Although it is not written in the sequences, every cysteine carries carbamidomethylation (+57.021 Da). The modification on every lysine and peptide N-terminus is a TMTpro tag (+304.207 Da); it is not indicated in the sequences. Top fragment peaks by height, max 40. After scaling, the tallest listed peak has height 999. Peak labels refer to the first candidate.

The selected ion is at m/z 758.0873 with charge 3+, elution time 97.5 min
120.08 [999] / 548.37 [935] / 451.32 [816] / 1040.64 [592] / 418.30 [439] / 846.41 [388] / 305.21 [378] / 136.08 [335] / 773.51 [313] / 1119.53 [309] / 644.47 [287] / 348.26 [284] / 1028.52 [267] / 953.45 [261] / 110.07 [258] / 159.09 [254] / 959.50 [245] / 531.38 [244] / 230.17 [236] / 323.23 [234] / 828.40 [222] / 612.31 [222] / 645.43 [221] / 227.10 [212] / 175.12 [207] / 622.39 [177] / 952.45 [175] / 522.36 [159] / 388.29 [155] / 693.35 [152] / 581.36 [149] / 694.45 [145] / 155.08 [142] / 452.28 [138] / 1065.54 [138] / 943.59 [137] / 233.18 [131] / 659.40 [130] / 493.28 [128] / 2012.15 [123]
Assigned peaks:
  120.08 Imm-F
  155.08 internal PG
  305.21 tag ion
  451.32 y1
  452.28 b1
  493.28 internal PPGLQ
  548.37 y2
  612.31 b2
  659.40 y3-NH3
  828.40 b4-H2O
  846.41 b4
  943.59 y6
  959.50 b5
  1040.64 y7
  1119.53 b6
ID: FCFSLCLPPGLQPK
Conf.: 0.99
Next best: none
Monoisotopic mass: 2271.2405 Da | Precursor mass error: -0.2 ppm | Intensity explained: 51% | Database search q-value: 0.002 | Protein's organism: Rattus norvegicus | Residues the ladder does not order: F3-S4, P9-Q12

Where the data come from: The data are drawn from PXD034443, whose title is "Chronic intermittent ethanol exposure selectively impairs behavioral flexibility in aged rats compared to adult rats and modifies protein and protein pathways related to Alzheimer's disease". The analysed material came from Rattus norvegicus. Conditions of this sample: material: hippocampus; time: aged (70 weeks old at start); tmt mix: ethanol gavage and water gavage rats; fraction: 2. Peptides were produced with trypsin as the protease. Analysis was carried out on Q Exactive HF.